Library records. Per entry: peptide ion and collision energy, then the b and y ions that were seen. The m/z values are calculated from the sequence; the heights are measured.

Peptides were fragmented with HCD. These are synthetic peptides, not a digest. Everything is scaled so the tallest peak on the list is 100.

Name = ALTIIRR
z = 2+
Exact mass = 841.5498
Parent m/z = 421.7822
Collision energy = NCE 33
peak_mz, Abund, assignment
175.1190, 100, y1
185.1284, 23, b2
279.1977, 6, y4^2
286.1761, 10, b3
329.7216, 25, y5^2
386.2636, 21, y6^2
444.3041, 12, y3
557.3882, 10, y4
658.4359, 25, y5

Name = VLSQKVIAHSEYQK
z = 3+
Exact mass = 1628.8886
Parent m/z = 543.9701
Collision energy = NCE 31
peak_mz, Abund, assignment
147.1128, 27, y1
213.1598, 36, b2
300.1918, 4, b3
396.1878, 10, y6^2
431.7063, 2, y7^2
438.2347, 5, y3
537.7825, 5, y9^2
556.3453, 11, b5
567.2773, 4, y4
596.8379, 4, b11^2
601.8300, 21, y10^2
654.3093, 25, y5
655.4138, 4, b6
665.8593, 7, y11^2
709.3754, 100, y12^2
742.3988, 4, b13^2
765.9174, 27, y13^2
791.3682, 12, y6
839.5349, 4, b8
862.4053, 18, y7
975.4894, 19, y8
1074.5579, 13, y9
1202.6528, 2, y10

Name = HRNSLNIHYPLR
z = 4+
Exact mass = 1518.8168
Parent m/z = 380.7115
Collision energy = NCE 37
peak_mz, Abund, assignment
147.5873, 3, b2^2
175.1190, 75, y1
193.1315, 9, y3^2
204.6087, 2, b3^2
248.1248, 13, b4^2
288.2030, 19, y2
294.1673, 6, b2
304.6668, 17, b5^2
343.1927, 3, y5^2
361.6883, 89, b6^2
385.2558, 100, y3
408.2102, 3, b3
418.2303, 5, b7^2
495.2422, 9, b4
548.3191, 34, y4
568.2914, 2, b9^2
608.3263, 18, b5
685.3780, 6, y5
722.3693, 78, b6
835.4533, 12, b7

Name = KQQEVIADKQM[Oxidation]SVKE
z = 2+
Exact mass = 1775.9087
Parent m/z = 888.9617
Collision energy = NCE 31
peak_mz, Abund, assignment
257.1608, 31, b2
276.1554, 100, y2
385.2194, 23, b3
514.2620, 23, b4
609.2913, 19, y5
613.3304, 70, b5
726.4145, 55, b6
751.3876, 42, b13^2
760.8849, 21, y13^2
797.4516, 22, b7
815.4351, 82, b14^2
824.9142, 31, y14^2
865.4448, 55, y7
912.4785, 54, b8
980.4717, 23, y8
1040.5735, 20, b9
1051.5088, 56, y9
1164.5929, 71, y10
1263.6613, 25, y11

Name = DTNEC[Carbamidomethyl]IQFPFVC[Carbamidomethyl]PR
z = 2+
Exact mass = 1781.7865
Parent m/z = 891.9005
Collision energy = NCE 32
peak_mz, Abund, assignment
175.1190, 8, y1
217.0819, 4, b2
272.1717, 17, y2
331.1248, 6, b3
432.2024, 33, y3
460.1674, 16, b4
531.2708, 6, y4
620.1981, 10, b5
678.3392, 5, y5
733.2821, 5, b6
775.3920, 100, y6
861.3407, 2, b7
922.4604, 50, y7
1008.4091, 5, b8
1050.5189, 54, y8
1163.6030, 22, y9
1323.6337, 14, y10
1452.6763, 3, y11

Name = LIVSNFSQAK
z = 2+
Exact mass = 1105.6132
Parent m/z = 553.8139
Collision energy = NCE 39
peak_mz, Abund, assignment
147.1128, 12, y1
218.1499, 27, y2
227.1754, 100, b2
326.2438, 2, b3
346.2085, 22, y3
433.2405, 62, y4
580.3090, 29, y5
694.3519, 22, y6
781.3839, 70, y7
880.4523, 71, y8
993.5364, 6, y9

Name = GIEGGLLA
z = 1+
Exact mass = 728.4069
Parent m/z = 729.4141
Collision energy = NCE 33
peak_mz, Abund, assignment
171.1128, 34, b2
203.1390, 32, y2
300.1554, 18, b3
357.1768, 48, b4
414.1983, 100, b5
527.2824, 80, b6
640.3665, 9, b7

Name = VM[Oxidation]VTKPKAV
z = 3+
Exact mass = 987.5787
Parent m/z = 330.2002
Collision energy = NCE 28
peak_mz, Abund, assignment
118.0863, 23, y1
189.1234, 18, y2
207.6392, 16, y4^2
247.1111, 61, b2
317.2183, 17, y3
322.2105, 9, y6^2
346.1795, 13, b3
371.7447, 7, y7^2
414.2711, 100, y4
436.2571, 4, b8^2
445.2624, 26, y8^2
447.2272, 4, b4
542.3661, 13, y5
643.4138, 49, y6

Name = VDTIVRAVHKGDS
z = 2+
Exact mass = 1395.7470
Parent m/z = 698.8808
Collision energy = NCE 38
peak_mz, Abund, assignment
106.0499, 6, y1
215.1026, 53, b2
316.1503, 45, b3
406.1932, 100, y4
429.2344, 7, b4
496.2878, 9, b9^2
543.2521, 35, y5
560.3353, 66, b10^2
588.8460, 39, b11^2
591.8331, 22, y11^2
646.3595, 21, b12^2
649.3466, 14, y12^2
684.4039, 37, b6
755.4410, 51, b7
854.5094, 82, b8
869.4588, 14, y8
968.5272, 18, y9
991.5684, 98, b9
1081.6113, 12, y10
1182.6589, 11, y11
1297.6859, 9, y12

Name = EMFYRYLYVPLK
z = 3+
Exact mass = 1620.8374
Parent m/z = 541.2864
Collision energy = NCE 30
peak_mz, Abund, assignment
147.1128, 24, y1
260.1969, 7, y2
261.0904, 5, b2
357.2496, 100, y3
456.3181, 15, y4
526.3186, 22, y8^2
607.8502, 53, y9^2
619.3813, 32, y5
681.3845, 73, y10^2
732.4655, 6, y6
746.9047, 7, y11^2
895.5287, 3, y7
1003.4706, 2, b7